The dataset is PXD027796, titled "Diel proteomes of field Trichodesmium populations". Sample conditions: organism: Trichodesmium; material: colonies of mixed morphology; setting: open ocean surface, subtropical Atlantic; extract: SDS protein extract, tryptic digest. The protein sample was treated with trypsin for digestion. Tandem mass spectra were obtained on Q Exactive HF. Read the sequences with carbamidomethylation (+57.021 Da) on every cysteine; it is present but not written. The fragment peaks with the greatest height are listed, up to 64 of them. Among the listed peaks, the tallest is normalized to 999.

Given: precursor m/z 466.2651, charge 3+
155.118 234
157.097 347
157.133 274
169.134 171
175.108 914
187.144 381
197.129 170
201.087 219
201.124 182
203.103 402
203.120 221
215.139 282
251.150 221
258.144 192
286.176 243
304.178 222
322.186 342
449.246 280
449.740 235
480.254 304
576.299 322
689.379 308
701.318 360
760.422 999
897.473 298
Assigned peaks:
175.108	a2+
187.144	internal TL-CO
197.129	internal TL-H2O
201.087	internal AE
203.103	b2+
215.139	internal TL
251.150	internal LH
258.144	y2-NH3+
286.176	internal TLA
322.186	internal ALH
449.246	y8++
576.299	y5+
689.379	y6+
760.422	y7+
897.473	y8+
Leading candidate: TTLALHAIAETQK (prob. 90%)
Formula: C61H105N17O20; Error: +0.9 ppm; Explained intensity: 69%; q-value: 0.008; Precursor neutral mass: 1395.773 Da